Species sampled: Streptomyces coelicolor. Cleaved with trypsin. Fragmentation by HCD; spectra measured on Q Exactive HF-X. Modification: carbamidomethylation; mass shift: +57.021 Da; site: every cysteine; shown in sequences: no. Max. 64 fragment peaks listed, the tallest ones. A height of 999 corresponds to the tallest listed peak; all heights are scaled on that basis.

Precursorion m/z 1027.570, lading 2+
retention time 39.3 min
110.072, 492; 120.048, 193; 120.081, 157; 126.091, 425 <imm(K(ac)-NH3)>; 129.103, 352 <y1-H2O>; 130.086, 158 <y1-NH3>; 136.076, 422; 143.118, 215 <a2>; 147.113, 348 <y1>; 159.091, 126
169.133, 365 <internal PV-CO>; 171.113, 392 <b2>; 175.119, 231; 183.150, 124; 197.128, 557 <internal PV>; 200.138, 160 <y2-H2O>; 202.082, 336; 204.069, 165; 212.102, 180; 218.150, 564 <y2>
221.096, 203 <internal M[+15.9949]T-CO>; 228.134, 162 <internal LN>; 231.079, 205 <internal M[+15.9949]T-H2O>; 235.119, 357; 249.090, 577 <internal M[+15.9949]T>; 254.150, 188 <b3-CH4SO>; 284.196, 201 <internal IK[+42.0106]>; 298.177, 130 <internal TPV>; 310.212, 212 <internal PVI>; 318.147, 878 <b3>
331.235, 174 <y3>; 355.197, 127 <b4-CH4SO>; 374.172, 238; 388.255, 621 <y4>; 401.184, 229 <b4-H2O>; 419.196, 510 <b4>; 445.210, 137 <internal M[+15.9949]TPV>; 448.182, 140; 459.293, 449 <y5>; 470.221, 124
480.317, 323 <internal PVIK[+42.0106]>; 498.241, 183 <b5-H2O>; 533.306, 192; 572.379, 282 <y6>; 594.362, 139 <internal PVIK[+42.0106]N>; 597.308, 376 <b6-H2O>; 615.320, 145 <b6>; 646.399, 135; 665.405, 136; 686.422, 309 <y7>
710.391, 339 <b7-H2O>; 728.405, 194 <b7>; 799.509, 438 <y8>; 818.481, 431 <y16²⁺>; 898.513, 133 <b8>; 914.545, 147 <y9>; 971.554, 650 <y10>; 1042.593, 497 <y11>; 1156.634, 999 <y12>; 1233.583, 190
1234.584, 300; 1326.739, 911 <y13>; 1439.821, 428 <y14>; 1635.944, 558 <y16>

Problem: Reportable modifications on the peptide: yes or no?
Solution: Yes. Mods: oxidation on M3 and acetylation on K8.

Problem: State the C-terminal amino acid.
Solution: K, that is, lysine.

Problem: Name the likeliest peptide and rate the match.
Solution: GLM[+15.9949]TPVIK[+42.0106]NAGDLNLAGIAK (high)

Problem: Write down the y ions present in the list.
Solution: y1, y2, y3, y4, y5, y6, y7, y8, y9, y10, y11, y12, y13, y14 and y16.